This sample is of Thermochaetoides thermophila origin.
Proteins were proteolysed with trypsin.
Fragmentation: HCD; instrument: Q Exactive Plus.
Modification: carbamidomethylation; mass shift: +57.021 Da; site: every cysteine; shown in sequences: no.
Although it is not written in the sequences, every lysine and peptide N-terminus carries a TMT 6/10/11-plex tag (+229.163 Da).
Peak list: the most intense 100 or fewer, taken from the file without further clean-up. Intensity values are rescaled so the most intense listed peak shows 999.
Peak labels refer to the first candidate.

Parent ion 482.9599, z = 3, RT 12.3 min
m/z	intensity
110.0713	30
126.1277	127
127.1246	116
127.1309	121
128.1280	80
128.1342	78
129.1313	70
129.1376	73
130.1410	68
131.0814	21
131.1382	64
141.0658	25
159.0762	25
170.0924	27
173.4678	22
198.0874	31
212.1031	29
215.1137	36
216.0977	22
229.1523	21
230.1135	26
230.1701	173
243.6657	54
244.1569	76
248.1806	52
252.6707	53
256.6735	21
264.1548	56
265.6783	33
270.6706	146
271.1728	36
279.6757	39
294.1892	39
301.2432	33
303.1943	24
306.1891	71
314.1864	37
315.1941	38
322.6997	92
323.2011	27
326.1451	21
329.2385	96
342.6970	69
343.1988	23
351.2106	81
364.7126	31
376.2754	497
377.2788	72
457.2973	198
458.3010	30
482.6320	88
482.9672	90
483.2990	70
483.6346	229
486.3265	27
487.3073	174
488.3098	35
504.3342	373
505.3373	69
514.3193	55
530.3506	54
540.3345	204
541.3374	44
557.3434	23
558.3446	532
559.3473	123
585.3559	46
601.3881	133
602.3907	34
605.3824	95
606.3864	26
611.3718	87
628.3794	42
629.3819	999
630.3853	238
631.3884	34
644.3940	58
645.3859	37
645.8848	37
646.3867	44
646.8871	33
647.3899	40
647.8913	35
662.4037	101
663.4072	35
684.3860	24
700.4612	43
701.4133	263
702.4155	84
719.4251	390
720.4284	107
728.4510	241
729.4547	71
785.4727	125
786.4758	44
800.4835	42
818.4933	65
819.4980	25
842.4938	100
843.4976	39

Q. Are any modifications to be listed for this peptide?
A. Negative.

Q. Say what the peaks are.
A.
629.3819  b4
558.3446  b3
376.2754  y1
719.4251  y5
504.3342  y2
701.4133  y5-H2O
728.4510  b5
630.3853  b4 M+1
540.3345  b3-H2O
457.2973  b2
487.3073  y2-NH3
230.1701  whole tag
601.3881  a4
126.1277  reporter
785.4727  b6
559.3473  b3 M+1
127.1309  reporter
127.1246  reporter
720.4284  y5 M+1
662.4037  y4
842.4938  b7
329.2385  b1
605.3824  y3
322.6997  y4-H2O^2
611.3718  b4-H2O
702.4155  y5-H2O M+1
351.2106  y5-H2O^2
128.1280  reporter
128.1342  reporter
244.1569  y2-NH3^2
129.1376  reporter
377.2788  y1 M+1
729.4547  b5 M+1
129.1313  reporter
505.3373  y2 M+1
130.1410  reporter
818.4933  y6
131.1382  reporter
644.3940  y4-H2O
530.3506  a3
252.6707  y2^2
541.3374  b3-H2O M+1
786.4758  b6 M+1
800.4835  y6-H2O
843.4976  b7 M+1
294.1892  y3-H2O^2
488.3098  y2-NH3 M+1
663.4072  y4 M+1
602.3907  a4 M+1
631.3884  b4 M+2
301.2432  a1
198.0874  internal-GGT-H2O
458.3010  b2 M+1
212.1031  internal-QT-H2O
486.3265  y2-H2O
323.2011  y4-H2O^2 M+1
606.3864  y3 M+1
230.1135  internal-QT
159.0762  internal-GT
141.0658  internal-GT-H2O
819.4980  y6 M+1
303.1943  y3^2
216.0977  internal-GGT
131.0814  internal-GT-CO

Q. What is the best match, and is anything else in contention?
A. VQTAVGGTQK, almost certain

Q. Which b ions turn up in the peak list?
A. b1, b2, b3, b4, b5, b6 and b7.

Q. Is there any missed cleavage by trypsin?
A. The peptide contains none.

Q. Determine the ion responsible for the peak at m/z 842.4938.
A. m/z 842.4938 represents b7, namely the first 7 residues (VQTAVGG), charge 1+.

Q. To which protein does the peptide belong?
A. ATP-dependent RNA helicase (CTHT_0033080, G0S5I5, Chaetomium thermophilum), residues 190 to 199.